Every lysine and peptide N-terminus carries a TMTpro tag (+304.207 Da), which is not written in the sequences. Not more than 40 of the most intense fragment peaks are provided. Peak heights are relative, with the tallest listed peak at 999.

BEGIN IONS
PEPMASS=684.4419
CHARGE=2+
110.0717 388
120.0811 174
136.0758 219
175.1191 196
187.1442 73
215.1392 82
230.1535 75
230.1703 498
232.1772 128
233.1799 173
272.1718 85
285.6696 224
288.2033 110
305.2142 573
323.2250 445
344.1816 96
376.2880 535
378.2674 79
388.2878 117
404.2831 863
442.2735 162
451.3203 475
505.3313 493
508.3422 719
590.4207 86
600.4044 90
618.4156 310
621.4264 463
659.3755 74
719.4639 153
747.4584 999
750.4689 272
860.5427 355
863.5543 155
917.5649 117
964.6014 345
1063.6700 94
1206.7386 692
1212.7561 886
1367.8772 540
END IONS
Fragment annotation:
m/z 451.32: y1 +K
m/z 621.43: y3 +GL
m/z 750.47: y4 +E
m/z 863.55: y5 +L
m/z 964.60: y6 +T
m/z 404.28: b1 +V
m/z 505.33: b2 +T
m/z 618.42: b3 +L
m/z 747.46: b4 +E
m/z 917.56: b6 +GL
m/z 600.40: b3-H2O
m/z 376.29: a1
m/z 590.42: a3
m/z 719.46: a4
m/z 1367.88: prec
m/z 187.14: int(TL-CO)
m/z 215.14: int(TL)
m/z 344.18: int(TLE)
m/z 305.21: whole tag
Match: VTLEGLK
Estimated confidence: more likely than not, 70%
Not ruled out: VTLELGK (less likely, 25%)
The peaks leave doubt about the order of one residue pair.

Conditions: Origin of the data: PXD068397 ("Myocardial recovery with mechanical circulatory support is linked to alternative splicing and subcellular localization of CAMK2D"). Source organism: Homo sapiens. Digestion was done with trypsin. Instrument for these spectra: Q Exactive HF-X. Peaks come from MaxQuant's processed lists, in which most multiply charged fragments are given as 1+.